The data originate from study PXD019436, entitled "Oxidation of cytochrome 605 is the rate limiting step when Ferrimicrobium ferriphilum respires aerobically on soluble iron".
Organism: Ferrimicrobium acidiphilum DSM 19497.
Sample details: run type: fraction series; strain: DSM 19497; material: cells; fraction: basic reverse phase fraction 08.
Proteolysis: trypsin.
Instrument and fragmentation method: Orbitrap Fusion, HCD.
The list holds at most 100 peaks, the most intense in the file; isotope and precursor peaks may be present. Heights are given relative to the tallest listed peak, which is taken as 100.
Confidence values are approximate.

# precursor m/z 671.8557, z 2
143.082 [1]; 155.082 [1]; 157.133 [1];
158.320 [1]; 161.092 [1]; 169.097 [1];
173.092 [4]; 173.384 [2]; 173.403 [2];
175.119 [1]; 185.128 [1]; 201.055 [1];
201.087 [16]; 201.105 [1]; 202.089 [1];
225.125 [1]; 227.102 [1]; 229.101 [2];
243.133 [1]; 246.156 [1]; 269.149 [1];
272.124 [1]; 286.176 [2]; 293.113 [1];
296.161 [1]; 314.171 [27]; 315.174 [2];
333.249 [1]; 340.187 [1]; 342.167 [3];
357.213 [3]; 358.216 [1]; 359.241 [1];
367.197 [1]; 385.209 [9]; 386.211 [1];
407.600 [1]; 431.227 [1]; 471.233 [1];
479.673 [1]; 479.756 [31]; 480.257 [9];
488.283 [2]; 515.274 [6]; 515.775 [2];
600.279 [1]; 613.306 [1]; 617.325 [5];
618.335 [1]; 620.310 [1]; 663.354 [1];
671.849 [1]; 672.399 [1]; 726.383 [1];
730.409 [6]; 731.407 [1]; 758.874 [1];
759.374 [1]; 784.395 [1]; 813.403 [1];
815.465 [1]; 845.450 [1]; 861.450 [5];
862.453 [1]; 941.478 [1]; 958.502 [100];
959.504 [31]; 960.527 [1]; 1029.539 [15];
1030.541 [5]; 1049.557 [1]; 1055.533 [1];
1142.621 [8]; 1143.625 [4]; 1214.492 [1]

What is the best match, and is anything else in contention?
AELAPMIEEIAR (confidence 0.99)

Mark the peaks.
958.502  y8
959.504  y8 isotope
479.756  y8 2+
314.171  b3
201.087  b2
1029.539  y9
480.257  y8 2+ isotope
385.209  b4
1142.621  y10
730.409  y6
515.274  y9 2+
1030.541  y9 isotope
617.325  y5
861.450  y7
1143.625  y10 isotope
173.092  a2
357.213  a4
229.101  internal PM
488.283  y4
315.174  b3 isotope
286.176  a3
515.775  y9 2+ isotope
731.407  y6 isotope
296.161  b3-H2O
185.128  internal LA
862.453  y7 isotope
941.478  y8-NH3
201.105  internal PM-CO
386.211  b4 isotope
359.241  y3
175.119  y1
613.306  b6
246.156  y2
225.125  internal EL-H2O
367.197  b4-H2O
726.383  b7
157.133  internal LA-CO
243.133  internal EL
358.216  a4 isotope
169.097  internal AP
431.227  y7 2+
202.089  b2 isotope

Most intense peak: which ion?
That's y8 at m/z 958.502, in other words the last 8 residues (PMIEEIAR), charge 1+.

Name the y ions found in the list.
y1, y2, y3, y4, y5, y6, y7, y8, y9 and y10.